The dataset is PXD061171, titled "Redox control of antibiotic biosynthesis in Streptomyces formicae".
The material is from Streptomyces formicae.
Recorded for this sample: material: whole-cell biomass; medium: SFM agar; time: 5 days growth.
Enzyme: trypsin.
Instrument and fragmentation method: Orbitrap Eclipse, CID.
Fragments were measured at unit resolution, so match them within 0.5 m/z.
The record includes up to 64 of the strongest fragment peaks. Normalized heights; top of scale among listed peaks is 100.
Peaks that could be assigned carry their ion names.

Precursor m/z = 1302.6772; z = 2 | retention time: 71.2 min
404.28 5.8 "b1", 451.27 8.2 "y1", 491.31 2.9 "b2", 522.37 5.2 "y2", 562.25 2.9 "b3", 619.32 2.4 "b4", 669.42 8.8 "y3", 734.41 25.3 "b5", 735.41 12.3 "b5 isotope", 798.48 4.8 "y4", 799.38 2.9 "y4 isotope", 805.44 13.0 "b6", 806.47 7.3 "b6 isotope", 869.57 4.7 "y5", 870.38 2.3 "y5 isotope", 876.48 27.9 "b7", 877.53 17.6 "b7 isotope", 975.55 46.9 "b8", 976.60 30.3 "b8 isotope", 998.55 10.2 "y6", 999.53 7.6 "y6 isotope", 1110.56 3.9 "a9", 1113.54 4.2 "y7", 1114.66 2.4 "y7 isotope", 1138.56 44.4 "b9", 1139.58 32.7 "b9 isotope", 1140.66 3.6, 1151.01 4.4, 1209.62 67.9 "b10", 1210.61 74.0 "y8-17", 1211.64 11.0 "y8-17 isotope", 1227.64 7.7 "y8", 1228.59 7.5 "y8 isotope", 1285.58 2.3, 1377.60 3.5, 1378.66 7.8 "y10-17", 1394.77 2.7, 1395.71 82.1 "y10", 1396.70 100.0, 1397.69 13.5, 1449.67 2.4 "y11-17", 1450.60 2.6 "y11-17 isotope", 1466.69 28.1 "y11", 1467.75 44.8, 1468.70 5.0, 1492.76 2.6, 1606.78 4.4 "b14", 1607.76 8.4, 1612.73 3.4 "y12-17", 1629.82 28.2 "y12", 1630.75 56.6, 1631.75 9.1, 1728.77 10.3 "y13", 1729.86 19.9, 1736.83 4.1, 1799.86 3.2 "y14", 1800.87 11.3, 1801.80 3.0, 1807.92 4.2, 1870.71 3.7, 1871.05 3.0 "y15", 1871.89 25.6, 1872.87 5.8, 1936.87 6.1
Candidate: (+304.21)-VSAGDAAVYAPANDEAEFAK(+304.21)
Conf.: high
Next best: none in contention
Modified residues: a TMTpro tag on the N-terminus and a TMTpro tag on K20 | Formula: C103[13C]14H180N24[15N]4O38 | Calculated monoisotopic mass: 2603.3364 Da | Precursor mass error: +1.3 ppm | Intensity explained: 67% | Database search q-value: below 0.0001 | Source protein: D-inositol 3-phosphate glycosyltransferase (KY5_0165c, A0A291Q0Y9) | Precursor neutral mass: 2603.340 Da